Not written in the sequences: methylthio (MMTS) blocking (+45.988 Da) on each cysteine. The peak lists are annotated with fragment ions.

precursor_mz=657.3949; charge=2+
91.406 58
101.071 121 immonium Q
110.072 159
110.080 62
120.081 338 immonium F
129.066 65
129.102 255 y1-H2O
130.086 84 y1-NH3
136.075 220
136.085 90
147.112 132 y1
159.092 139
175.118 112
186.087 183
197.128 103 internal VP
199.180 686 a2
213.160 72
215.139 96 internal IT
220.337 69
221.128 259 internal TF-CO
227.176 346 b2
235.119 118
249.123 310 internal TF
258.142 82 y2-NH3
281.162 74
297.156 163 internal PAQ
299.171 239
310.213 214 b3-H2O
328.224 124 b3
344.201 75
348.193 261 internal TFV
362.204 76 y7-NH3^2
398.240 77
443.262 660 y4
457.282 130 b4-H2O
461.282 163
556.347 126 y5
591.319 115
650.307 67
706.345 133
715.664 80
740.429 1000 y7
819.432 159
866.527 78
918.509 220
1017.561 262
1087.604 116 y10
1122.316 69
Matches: {"LITFVPSLPAQK": "99%"}
PTMs: none
Chemical formula: C63H104N14O16
Monoisotopic mass: 1312.7755 Da
Explained intensity: 64%
Backbone bonds with an ion: 6 of 11
Protein: Uncharacterized protein LOC103511713 (LOC103511713, A0A3Q0IYB8)
Position in protein: 319-330
Precursor neutral mass: 1312.775 Da
Residues whose order the peaks leave open: F4-V5, P6-S7, P9-Q11
Likely also present: NAIVVIDATPFR, charge 2, m/z 658.37; its peaks: y1 = 175.118 | b2 = 186.087 | b3 = 299.171 | b4 = 398.240 | y7 = 819.432 | y8 = 918.509

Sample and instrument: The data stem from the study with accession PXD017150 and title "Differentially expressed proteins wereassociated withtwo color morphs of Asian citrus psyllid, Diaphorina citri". Organism of origin: Diaphorina citri. The study compares protein profiles of blue and non-blue (gray and yellow) color morphs of the Asian citrus psyllid, which differ in flight capacity and in how efficiently they transmit the Huanglongbing-associated bacterium. It also asks how infection with that bacterium changes the abundance of immunity-related proteins in each morph. The proteins had been digested by trypsin. Measured on Q Exactive.